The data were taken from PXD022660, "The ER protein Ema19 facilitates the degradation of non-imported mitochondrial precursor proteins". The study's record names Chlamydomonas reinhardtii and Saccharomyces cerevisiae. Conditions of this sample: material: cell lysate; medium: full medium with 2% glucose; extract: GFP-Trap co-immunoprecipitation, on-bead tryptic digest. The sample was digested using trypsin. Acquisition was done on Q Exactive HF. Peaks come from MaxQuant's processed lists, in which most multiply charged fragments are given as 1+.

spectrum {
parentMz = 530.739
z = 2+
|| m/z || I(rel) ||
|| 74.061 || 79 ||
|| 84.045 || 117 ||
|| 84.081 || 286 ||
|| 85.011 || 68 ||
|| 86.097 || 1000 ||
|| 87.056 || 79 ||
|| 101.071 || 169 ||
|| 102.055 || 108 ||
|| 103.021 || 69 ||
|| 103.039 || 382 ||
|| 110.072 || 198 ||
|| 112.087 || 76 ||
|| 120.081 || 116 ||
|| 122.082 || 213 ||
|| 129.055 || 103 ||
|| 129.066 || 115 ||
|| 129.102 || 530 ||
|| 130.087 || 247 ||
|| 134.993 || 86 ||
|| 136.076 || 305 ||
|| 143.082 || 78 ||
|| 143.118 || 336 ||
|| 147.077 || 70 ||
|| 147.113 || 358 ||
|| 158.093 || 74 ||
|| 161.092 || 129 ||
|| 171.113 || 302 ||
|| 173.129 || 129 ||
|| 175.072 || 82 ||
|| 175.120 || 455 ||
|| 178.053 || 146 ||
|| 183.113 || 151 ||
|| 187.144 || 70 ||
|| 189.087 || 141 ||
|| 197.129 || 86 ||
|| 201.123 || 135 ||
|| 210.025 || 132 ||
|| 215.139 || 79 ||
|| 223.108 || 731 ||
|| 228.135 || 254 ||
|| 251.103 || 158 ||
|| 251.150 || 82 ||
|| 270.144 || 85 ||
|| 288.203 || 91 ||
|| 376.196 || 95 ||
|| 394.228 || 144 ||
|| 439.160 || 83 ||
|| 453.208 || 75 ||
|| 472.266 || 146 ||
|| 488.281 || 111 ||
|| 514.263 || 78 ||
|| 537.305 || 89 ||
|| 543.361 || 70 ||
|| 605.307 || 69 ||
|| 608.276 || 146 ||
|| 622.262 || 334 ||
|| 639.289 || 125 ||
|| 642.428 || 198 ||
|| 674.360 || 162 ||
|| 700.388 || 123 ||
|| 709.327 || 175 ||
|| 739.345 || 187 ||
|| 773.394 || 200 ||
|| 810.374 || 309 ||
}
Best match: SYTTNTW(diox)R
ID confidence: 70%
Peak labels:
74.06	imm(T)
87.06	imm(N)
112.09	imm(R-17)
136.08	imm(Y)
158.09	y_1-17
175.12	y_1
223.11	a_2
251.10	b_2
608.28	y_4
709.33	y_5
810.37	y_6